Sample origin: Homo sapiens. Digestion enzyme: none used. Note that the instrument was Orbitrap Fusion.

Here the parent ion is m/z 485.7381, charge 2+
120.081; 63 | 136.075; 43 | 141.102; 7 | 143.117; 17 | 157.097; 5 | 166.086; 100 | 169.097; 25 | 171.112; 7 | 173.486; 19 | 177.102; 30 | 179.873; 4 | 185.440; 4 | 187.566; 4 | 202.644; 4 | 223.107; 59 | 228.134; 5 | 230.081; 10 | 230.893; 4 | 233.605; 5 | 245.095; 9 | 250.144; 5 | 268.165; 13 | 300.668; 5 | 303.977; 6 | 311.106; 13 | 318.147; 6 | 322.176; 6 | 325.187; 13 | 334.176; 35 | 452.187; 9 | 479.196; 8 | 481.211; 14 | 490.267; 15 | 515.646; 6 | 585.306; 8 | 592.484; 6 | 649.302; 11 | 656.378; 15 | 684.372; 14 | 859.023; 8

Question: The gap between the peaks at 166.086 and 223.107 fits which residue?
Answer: Peak-to-peak difference 57.021; matches glycine (G), residue mass 57.021.

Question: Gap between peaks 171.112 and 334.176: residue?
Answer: A residue mass of 163.063, that of tyrosine (Y), matches the observed gap of 163.064.

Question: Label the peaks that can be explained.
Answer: y1 166.086, immonium F 120.081, y2 223.107, immonium Y 136.075, b3 334.176, int PA 169.097, a2 143.117, y5 490.267, b7-CH4SO 684.372, b4 481.211, int YM[Oxidation] 311.106, int PAV 268.165, int PAVG 325.187, b6 649.302, int M[Oxidation]P 245.095, b6-CH4SO 585.306, int YM[Oxidation]PA 479.196, int PA-CO 141.102, b2 171.112, y3 322.176, int VG 157.097, int AVG 228.134

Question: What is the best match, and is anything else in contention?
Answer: GLYM[Oxidation]PAVGF
Estimated confidence: 0.99

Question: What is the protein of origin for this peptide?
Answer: GPI-anchor transamidase component GPAA1 (GPAA1, O43292), residues 372 to 380.

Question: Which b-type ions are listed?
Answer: b2, b3, b4 and b6.